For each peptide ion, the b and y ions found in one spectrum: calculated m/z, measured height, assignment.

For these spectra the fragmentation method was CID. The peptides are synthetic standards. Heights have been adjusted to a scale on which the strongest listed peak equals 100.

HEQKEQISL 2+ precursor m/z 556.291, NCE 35
(219.134 18) = y2,(267.109 41) = b2,(326.656 13) = b5^2,(332.218 6) = y3,(359.211 1) = y6^2
(390.685 12) = b6^2,(395.167 15) = b3,(423.240 2) = y7^2,(447.227 100) = b7^2,(460.277 7) = y4
(487.761 2) = y8^2,(490.743 40) = b8^2,(523.262 16) = b4,(589.319 4) = y5,(652.305 6) = b5
(717.414 13) = y6,(780.363 23) = b6,(845.473 46) = y7,(893.448 21) = b7,(974.515 27) = y8
(980.480 1) = b8

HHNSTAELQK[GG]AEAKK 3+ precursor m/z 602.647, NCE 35
(195.088 2) = b3^2,(273.666 2) = y5^2,(275.208 18) = y2,(346.245 7) = y3,(389.168 3) = b3
(394.735 2) = y6^2,(445.709 9) = b8^2,(458.764 2) = y7^2,(475.287 9) = y4,(509.739 9) = b9^2
(515.306 26) = y8^2,(546.325 10) = y5,(577.248 20) = b5,(579.828 25) = y9^2,(615.346 11) = y10^2
(630.808 14) = b10^2,(648.285 2) = b6,(665.870 1) = y11^2,(666.326 6) = b11^2,(709.386 11) = y12^2
(730.847 10) = b12^2,(766.366 100) = b13^2,(777.327 21) = b7,(788.462 20) = y6,(830.414 11) = b14^2
(834.937 42) = y14^2,(890.411 6) = b8,(916.521 5) = y7,(1018.470 7) = b9,(1158.648 4) = y9
(1331.645 2) = b11

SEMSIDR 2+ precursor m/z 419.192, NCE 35
(175.119 1) = y1,(217.082 51) = b2,(290.146 5) = y2,(311.155 7) = y5^2,(348.122 11) = b3
(375.676 3) = y6^2,(403.230 8) = y3,(435.154 3) = b4,(490.262 35) = y4,(621.302 100) = y5
(663.265 1) = b6

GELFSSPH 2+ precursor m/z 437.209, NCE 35
(156.077 3) = y1,(187.071 34) = b2,(253.130 5) = y2,(300.155 51) = b3,(340.162 22) = y3
(344.177 58) = y6^2,(408.698 6) = y7^2,(427.194 62) = y4,(447.224 26) = b4,(534.256 17) = b5
(574.262 100) = y5,(621.288 3) = b6,(687.346 62) = y6

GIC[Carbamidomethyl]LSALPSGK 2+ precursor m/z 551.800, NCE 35
(291.166 3) = y3,(331.143 26) = b3,(388.219 100) = y4,(444.228 19) = b4,(466.747 88) = y9^2
(501.303 29) = y5,(531.260 19) = b5,(572.340 28) = y6,(602.297 20) = b6,(659.372 48) = y7
(715.381 75) = b7,(772.456 32) = y8,(812.433 2) = b8,(899.466 2) = b9,(932.487 14) = y9
(956.487 1) = b10

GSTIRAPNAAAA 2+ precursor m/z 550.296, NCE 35
(161.092 1) = y2,(232.129 1) = y3,(371.204 1) = y8^2,(434.735 3) = b9^2,(470.254 30) = b10^2
(478.270 2) = y10^2,(505.773 100) = b11^2,(514.262 7) = y6,(515.294 12) = b5,(521.786 2) = y11^2
(585.299 5) = y7,(586.331 10) = b6,(741.400 3) = y8,(797.426 2) = b8,(854.484 3) = y9
(868.464 6) = b9,(939.501 13) = b10

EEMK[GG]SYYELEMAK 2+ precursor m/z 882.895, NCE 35
(259.092 1) = b2,(349.190 16) = y3,(442.215 1) = y7^2,(478.233 18) = y4,(587.740 2) = b8^2
(591.317 23) = y5,(632.271 8) = b4,(644.282 3) = b9^2,(688.332 19) = y10^2,(708.803 2) = b10^2
(719.303 3) = b5,(720.360 24) = y6,(753.852 54) = y11^2,(809.842 5) = b12^2,(818.373 24) = y12^2
(1045.430 5) = b7,(1046.486 37) = y8,(1133.518 100) = y9,(1174.472 4) = b8,(1287.556 4) = b9
(1375.656 11) = y10,(1416.599 6) = b10,(1506.697 2) = y11,(1547.639 4) = b11,(1618.676 2) = b12

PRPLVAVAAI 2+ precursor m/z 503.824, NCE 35
(203.139 6) = y2,(254.161 3) = b2,(274.176 4) = y3,(317.705 4) = b6^2,(367.240 16) = b7^2
(373.245 8) = y4,(402.758 92) = b8^2,(438.277 100) = b9^2,(444.282 3) = y5,(464.298 2) = b4
(563.366 8) = b5,(634.404 11) = b6,(733.472 22) = b7,(753.487 2) = y8,(804.509 21) = b8
(875.546 13) = b9

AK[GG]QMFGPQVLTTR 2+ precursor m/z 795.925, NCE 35
(276.167 4) = y2,(314.182 12) = b2,(359.216 1) = y6^2,(377.214 14) = y3,(442.241 14) = b3
(490.298 30) = y4,(501.745 3) = b8^2,(551.279 1) = b9^2,(573.281 19) = b4,(575.308 3) = y10^2
(589.367 10) = y5,(639.337 3) = y11^2,(658.345 1) = b11^2,(717.425 4) = y6,(720.350 47) = b5
(760.406 21) = y12^2,(777.371 52) = b6,(814.478 34) = y7,(871.500 100) = y8,(874.424 2) = b7
(1002.483 5) = b8,(1018.568 57) = y9,(1101.551 23) = b9,(1149.609 36) = y10,(1214.635 17) = b10
(1277.667 48) = y11,(1315.683 6) = b11,(1416.730 6) = b12

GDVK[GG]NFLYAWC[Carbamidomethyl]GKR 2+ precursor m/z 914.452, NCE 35
(360.235 4) = y3,(470.727 1) = y7^2,(514.262 7) = b4,(520.266 13) = y4,(526.264 1) = b8^2
(527.269 1) = y8^2,(600.803 2) = y9^2,(628.305 3) = b5,(654.822 5) = b10^2,(657.824 1) = y10^2
(706.345 28) = y5,(763.348 3) = b12^2,(775.373 8) = b6,(777.382 39) = y6,(778.893 25) = y11^2
(827.396 3) = b13^2,(828.427 100) = y12^2,(885.941 13) = y13^2,(888.457 14) = b7,(940.446 41) = y7
(1051.521 10) = b8,(1053.530 25) = y8,(1122.558 9) = b9,(1200.598 17) = y9,(1308.637 6) = b10
(1314.641 26) = y10,(1468.668 3) = b11,(1556.779 1) = y11,(1653.784 4) = b13,(1655.848 1) = y12